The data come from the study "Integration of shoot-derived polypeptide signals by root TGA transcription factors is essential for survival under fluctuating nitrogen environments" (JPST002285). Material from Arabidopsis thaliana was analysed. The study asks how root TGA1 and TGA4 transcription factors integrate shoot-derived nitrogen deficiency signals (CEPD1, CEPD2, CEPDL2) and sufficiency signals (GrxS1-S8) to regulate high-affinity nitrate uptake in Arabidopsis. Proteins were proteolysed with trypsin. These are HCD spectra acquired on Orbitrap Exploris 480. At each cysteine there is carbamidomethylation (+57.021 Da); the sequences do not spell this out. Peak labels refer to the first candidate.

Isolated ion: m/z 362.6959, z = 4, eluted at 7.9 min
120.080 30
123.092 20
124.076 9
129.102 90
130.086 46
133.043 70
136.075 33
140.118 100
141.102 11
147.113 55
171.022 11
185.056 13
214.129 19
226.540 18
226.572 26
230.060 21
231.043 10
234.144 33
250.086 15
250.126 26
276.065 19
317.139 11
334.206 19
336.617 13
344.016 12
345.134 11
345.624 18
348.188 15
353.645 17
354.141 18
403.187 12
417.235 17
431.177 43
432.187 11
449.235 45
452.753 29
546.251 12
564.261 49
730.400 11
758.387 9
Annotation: y1 +K at 147.113 | y7++ at 417.235 | y8++ +A at 452.753 | b2 +RC at 317.139 | b3 +N at 431.177 | y1-H2O at 129.102 | y1-NH3 at 130.086 | y4-NH3 at 449.235 | a3 at 403.187 | immonium C(cam) at 133.043 | immonium Y at 136.075
Likeliest peptide: RCNIANRPVGYK
Estimated probability: 90%
Elemental formula: C61H102N22O17S | Monoisotopic mass: 1446.7514 Da | Precursor mass error: +2.1 ppm | Protein: AT5G05960 protein (At5g05960, Q9FI90) | Protein positions: 98-109 | Species: Arabidopsis thaliana